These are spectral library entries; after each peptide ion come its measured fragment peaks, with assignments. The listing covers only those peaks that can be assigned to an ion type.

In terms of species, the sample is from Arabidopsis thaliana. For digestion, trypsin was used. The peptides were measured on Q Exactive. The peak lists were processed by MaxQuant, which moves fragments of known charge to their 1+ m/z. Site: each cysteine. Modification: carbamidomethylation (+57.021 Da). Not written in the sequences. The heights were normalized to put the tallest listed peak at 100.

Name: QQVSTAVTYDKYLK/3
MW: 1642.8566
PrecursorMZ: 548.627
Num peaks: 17
129.102 100 y1-H2O
130.086 35 y1-NH3
136.076 74 Y immonium
147.113 55 y1
239.112 14 b2-H2O
240.098 48 b2-NH3
338.178 11 b3-H2O
359.192 10 internal VSTA
415.229 8 y6²⁺
551.354 20 y4
597.294 40 b6-H2O
644.835 14 y11²⁺
666.383 23 y5
829.438 20 y6
930.489 71 y7
1029.559 41 y8
1100.595 8 y9
Probability correct: 0.99

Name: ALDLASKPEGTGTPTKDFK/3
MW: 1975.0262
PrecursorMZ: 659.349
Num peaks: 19
147.113 20 y1
157.134 93 a2
185.129 44 b2
201.123 16 internal LD-CO
216.134 29 internal SK
229.118 19 internal LD
294.181 39 y2
300.155 99 b3
409.211 10 y3
413.235 6 b4
484.273 6 b5
735.413 36 y6
746.887 13 y14²⁺
893.471 10 y8
1259.610 6 y12-H2O
1277.635 100 y12
1563.804 38 y15
1676.879 18 y16
1791.912 64 y17
Probability correct: 0.99

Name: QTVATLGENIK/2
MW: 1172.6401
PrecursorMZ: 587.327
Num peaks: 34
84.045 30 E-H2O immonium
84.081 33 K-NH3 immonium
86.097 100 L/I immonium
101.071 33 a1
102.055 15 E immonium
129.102 48 y1-H2O
130.086 10 y1-NH3
143.117 9 internal VA-CO
147.112 43 y1
171.112 5 internal VA
173.092 12 internal AT
187.143 12 internal TL-CO
201.122 10 internal TV
202.118 20 a2
212.103 41 b2-H2O
213.085 8 b2-NH3
215.139 7 internal TL
230.112 31 b2
260.197 8 y2
301.112 8 internal GEN
311.169 30 b3-H2O
312.156 21 b3-NH3
329.181 12 b3
374.237 21 y3
383.191 12 b4-NH3
414.196 7 internal LGEN
484.239 9 b5-NH3
560.302 87 y5
673.385 56 y6
774.434 78 y7
827.462 8 y8-H2O
845.469 79 y8
896.440 12 b9-H2O
944.536 59 y9
Probability correct: 0.99